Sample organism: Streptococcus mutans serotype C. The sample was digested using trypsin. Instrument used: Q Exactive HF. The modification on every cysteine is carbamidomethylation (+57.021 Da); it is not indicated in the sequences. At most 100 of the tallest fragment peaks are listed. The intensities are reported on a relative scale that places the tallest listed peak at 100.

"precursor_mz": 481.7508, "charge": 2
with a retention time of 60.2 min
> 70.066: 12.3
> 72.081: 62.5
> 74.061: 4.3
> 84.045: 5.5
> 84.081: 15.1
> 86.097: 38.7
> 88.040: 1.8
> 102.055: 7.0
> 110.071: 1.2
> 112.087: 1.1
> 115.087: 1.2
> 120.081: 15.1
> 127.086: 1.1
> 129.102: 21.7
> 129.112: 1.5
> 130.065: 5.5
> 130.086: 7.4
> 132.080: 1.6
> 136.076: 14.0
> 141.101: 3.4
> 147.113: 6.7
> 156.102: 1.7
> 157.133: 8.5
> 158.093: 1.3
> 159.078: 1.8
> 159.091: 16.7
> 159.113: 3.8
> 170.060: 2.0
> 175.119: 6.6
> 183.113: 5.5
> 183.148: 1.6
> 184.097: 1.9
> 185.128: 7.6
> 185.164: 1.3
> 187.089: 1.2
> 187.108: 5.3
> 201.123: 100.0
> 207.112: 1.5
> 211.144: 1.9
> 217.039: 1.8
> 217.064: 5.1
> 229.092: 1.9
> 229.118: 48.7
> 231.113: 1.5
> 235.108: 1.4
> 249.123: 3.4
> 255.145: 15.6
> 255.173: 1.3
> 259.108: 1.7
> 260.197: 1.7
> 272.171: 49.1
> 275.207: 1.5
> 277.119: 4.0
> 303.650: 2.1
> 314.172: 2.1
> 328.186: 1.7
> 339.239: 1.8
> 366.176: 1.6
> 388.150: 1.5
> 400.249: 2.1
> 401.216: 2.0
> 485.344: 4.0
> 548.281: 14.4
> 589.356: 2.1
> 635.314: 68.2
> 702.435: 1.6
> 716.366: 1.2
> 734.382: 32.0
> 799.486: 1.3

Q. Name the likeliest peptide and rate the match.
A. DLVSFEPR
P(correct): 99%
Lower-ranked matches: none close

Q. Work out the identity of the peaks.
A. 175.119: y1 | 272.171: y2 | 401.216: y3 | 548.281: y4 | 635.314: y5 | 734.382: y6 | 229.118: b2 | 328.186: b3 | 158.093: y1-NH3 | 255.145: y2-NH3 | 716.366: y6-H2O | 88.040: a1 | 201.123: a2 | 159.113: int VS-CO | 187.108: int VS | 207.112: int SF-CO | 235.108: int SF | 249.123: int FE-CO | 259.108: int FE-H2O | 277.119: int FE | 70.066: imm(P) | 72.081: imm(V) | 84.045: imm(E-H2O) | 86.097: imm(L/I) | 102.055: imm(E) | 112.087: imm(R-NH3) | 120.081: imm(F) | 129.112: imm(R)

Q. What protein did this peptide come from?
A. Chromosome partition protein Smc (smc, A0AAX1K2Y6), residues 605 to 612.

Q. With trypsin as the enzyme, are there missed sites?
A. Count: 0.